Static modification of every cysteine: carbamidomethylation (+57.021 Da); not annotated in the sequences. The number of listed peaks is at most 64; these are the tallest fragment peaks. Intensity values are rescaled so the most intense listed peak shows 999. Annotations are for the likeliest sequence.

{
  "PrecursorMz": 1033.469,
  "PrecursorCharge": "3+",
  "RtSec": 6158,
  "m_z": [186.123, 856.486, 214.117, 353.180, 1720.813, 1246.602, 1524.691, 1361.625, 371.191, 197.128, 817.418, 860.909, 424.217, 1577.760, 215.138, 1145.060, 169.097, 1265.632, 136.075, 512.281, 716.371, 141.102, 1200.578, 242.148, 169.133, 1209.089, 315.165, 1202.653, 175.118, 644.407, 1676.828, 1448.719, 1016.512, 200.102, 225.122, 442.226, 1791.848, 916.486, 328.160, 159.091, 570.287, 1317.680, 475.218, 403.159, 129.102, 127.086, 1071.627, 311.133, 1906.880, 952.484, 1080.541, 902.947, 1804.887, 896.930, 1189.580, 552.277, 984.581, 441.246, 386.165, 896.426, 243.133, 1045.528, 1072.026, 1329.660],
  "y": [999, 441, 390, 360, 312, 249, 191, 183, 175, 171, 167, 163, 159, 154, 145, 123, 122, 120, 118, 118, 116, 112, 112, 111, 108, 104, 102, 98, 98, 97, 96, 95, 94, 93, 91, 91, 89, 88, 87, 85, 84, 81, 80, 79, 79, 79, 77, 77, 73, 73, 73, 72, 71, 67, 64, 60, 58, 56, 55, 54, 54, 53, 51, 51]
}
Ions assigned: y4 at 512.281 | y6 +GF at 716.371 | y7 +T at 817.418 | y8 +V at 916.486 | y9 +E at 1045.528 | y11 +GS at 1189.580 | y12 +G at 1246.602 | y13 +D at 1361.625 | y14 +Y at 1524.691 | y16 +PV at 1720.813 | y16^2 at 860.909 | y17 +A at 1791.848 | y17^2 at 896.426 | y18 +D at 1906.880 | b2 +NV at 214.117 | b3 +T at 315.165 | y1-H2O at 129.102 | a2 at 186.123 | internal AP-CO at 141.102 | internal AP at 169.097 | internal PV-CO at 169.133 | internal PV at 197.128 | internal LT at 215.138 | internal TWD at 403.159 | internal PVYD at 475.218 | immonium Y at 136.075 | immonium W at 159.091 | y17^2 13C at 896.930
Rank 1: NVTSDGMSLTWDAPVYDGGSEVTGFHVEK 99%
Elemental formula: C135H200N34O48S; Monoisotopic mass: 3097.3975 Da; Intensity explained: 54%; Bond coverage: 14 of 28; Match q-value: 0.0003; From protein: Titin (Ttn, A2ASS6); Protein's organism: Mus musculus; Observed mass: 3097.385 Da; Peptide ends: one end was not made by the enzyme; Order not fixed by the main ion series: N1-V2, S4-W11, P14-V15, G19-S20, G24-F25, H26-K29

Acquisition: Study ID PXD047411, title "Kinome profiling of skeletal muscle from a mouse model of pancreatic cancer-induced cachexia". Taxonomy: Mus musculus. Sample conditions: strain: C57BL/6J; material: quadriceps muscle; extract: multiplexed kinase inhibitor bead enrichment. The sample was digested using trypsin. Measured on Q Exactive HF (HCD).